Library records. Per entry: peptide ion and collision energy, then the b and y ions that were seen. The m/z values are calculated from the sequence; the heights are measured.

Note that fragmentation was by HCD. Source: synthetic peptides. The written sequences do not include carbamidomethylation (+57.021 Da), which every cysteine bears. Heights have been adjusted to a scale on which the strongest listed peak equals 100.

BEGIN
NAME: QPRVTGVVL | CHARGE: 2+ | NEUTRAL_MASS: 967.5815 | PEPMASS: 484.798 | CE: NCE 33
# Mass, int, Ion
132.102, 31, y1
231.170, 29, y2
320.182, 2, b6++
369.716, 2, b7++
382.220, 1, b3
419.251, 3, b8++
481.288, 1, b4
582.336, 1, b5
639.357, 28, b6
738.426, 100, b7
837.494, 24, b8
840.530, 2, y8
END

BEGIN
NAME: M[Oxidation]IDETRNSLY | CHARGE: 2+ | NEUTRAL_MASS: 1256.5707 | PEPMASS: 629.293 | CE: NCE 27
# Mass, int, Ion
182.081, 24, y1
261.127, 22, b2
295.165, 9, y2
376.154, 10, b3
438.698, 4, b7++
482.214, 51, b8++
505.196, 4, b4
538.756, 7, b9++
652.341, 8, y5
753.389, 16, y6
762.345, 3, b6
876.388, 5, b7
882.432, 18, y7
963.420, 32, b8
997.458, 100, y8
1076.504, 22, b9
1110.543, 9, y9
END

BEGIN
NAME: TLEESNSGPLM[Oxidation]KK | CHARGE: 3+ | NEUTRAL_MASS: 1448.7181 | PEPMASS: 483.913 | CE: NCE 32
# Mass, int, Ion
147.113, 25, y1
215.139, 88, b2
268.167, 2, y4++
275.208, 23, y2
316.694, 11, y5++
344.182, 6, b3
345.204, 7, y6++
388.720, 13, y7++
422.243, 19, y3
445.742, 13, y8++
489.258, 53, y9++
535.327, 6, y4
553.779, 38, y10++
618.300, 100, y11++
632.380, 42, y5
674.842, 18, y12++
689.401, 45, y6
776.433, 43, y7
890.476, 14, y8
977.508, 34, y9
1106.551, 3, y10
END